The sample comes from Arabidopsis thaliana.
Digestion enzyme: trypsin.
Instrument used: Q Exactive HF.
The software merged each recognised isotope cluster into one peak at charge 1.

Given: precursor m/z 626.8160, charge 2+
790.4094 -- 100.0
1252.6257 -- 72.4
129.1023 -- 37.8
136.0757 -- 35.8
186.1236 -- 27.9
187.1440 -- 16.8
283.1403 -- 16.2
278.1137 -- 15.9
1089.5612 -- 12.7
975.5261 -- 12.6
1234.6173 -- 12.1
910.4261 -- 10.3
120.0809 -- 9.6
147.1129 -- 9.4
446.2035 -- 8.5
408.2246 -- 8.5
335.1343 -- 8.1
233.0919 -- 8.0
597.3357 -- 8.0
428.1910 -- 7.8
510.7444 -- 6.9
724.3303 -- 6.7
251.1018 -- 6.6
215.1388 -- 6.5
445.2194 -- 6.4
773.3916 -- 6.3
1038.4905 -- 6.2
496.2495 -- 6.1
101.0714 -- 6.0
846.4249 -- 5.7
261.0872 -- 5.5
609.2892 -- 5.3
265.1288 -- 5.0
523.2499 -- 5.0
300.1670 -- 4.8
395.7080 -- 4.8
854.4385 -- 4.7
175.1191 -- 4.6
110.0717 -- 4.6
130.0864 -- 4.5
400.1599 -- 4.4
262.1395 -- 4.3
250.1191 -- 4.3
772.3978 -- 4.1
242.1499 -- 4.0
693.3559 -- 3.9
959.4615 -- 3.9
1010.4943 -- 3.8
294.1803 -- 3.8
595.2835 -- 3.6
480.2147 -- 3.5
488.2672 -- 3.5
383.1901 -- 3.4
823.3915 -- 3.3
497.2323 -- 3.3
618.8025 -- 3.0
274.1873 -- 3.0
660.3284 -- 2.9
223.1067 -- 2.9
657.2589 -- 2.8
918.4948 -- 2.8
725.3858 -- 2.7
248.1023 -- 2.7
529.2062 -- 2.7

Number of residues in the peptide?
It has 11 residues.

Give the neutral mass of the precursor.
Taking the proton mass 1.00728 off the m/z and then multiplying by 2 gives 1251.617 Da.

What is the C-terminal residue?
The residue is lysine (K).

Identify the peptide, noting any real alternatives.
YNGKPGLDNFK - 0.90

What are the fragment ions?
{"imm. F": 120.08, "y1-H2O": 129.10, "y1-NH3": 130.09, "imm. Y": 136.08, "y1": 147.11, "internal GK": 186.12, "a2": 250.12, "b2-NH3": 261.09, "b2": 278.11, "y2": 294.18, "internal NGK": 300.17, "b3": 335.13, "internal PGLD": 383.19, "y7(2+)": 395.71, "y3": 408.22, "b4-H2O": 445.22, "b4-NH3": 446.20, "y9(2+)": 488.27, "internal PGLDN": 497.23, "y4": 523.25, "y6": 693.36, "y7-H2O": 772.40, "y7": 790.41, "y8": 918.49, "b9": 959.46, "y9": 975.53, "y10": 1089.56, "parent": 1252.63}

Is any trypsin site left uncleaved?
No, none.

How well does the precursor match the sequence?
Expected m/z 626.8197; deviation -5.9 ppm.

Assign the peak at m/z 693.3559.
The ion observed at m/z 693.3559 is y6. It represents the last 6 residues (GLDNFK), charge 1+.

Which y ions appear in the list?
y1, y2, y3, y4, y6, y7, y8, y9 and y10.